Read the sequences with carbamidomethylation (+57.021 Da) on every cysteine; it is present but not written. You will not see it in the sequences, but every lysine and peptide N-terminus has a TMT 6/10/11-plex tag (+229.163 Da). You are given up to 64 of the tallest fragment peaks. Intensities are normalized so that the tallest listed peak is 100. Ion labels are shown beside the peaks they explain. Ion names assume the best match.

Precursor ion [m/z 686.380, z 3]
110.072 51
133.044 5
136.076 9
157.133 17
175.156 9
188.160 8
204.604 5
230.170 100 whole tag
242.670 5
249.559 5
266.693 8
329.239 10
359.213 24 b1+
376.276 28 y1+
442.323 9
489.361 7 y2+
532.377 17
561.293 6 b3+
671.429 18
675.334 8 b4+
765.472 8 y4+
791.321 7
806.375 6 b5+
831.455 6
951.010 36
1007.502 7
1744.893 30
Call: EMANMKEEFLK
How sure: secure, 99%
Competing matches: none
Modifications: only the fixed ones
Formula: C83[13C]12H156N17[15N]3O25S2
Theoretical neutral mass: 2056.1306 Da
Intensity explained: 42%
Cleavages seen: 7 of 10
Neutral mass: 2056.118 Da

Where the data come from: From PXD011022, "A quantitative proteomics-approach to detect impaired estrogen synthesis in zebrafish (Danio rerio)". Sample from Danio rerio. Recorded for this sample: material: liver; time: 21 days exposure. The protease used was trypsin. Instrument: Q Exactive.